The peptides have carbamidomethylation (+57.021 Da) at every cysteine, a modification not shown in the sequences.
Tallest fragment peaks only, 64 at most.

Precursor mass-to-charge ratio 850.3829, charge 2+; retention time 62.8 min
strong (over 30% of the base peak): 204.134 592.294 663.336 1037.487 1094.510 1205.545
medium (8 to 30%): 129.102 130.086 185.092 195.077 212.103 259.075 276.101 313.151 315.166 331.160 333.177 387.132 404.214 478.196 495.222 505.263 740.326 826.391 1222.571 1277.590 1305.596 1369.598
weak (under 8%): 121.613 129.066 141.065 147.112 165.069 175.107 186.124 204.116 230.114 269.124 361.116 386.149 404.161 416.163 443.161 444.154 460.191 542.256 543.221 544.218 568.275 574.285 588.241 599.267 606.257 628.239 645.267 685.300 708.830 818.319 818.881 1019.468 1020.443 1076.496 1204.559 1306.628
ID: TTQM[Oxidation]QGPNYASTAEGK
Posterior probability: 99%
Competing matches: none in contention
Modifications: oxidation on M4 | Chemical formula: C69H110N20O28S | Monoisotopic mass: 1698.7519 Da | Intensity explained: 84% | Bond coverage: 12 of 15 | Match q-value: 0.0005 | Residues whose order the peaks leave open: T1-Q3, P7-N8
Matched peaks:
y1	147.112
y2	204.134
y3	333.177
y4	404.214
y5	505.263
y6	592.294
y7	663.336
y8	826.391
y10	1037.487
y11	1094.510
y12	1222.571
y13	1369.598
y13²⁺	685.300
b3	331.160
b4	478.196
b5	606.257
y1-H2O	129.102
y1-NH3	130.086
y2-H2O	186.124
y3-H2O	315.166
y6-H2O	574.285
y10-H2O	1019.468
y11-H2O	1076.496
y12-H2O	1204.559
y12-NH3	1205.545
y14-H2O²⁺	740.326
b2-H2O	185.092
b3-H2O	313.151
b4-H2O	460.191
b5-CH4SO	542.256
b5-H2O	588.241
b6-H2O	645.267
a2	175.107
internal-PN	212.103
internal-TQ	230.114
internal-GPN	269.124
internal-QM[Oxidation]	276.101
internal-QM[Oxidation]Q	404.161

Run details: The analysed material came from Phormidium sp. OSCR. The digesting enzyme was trypsin. Acquired on Q Exactive with HCD.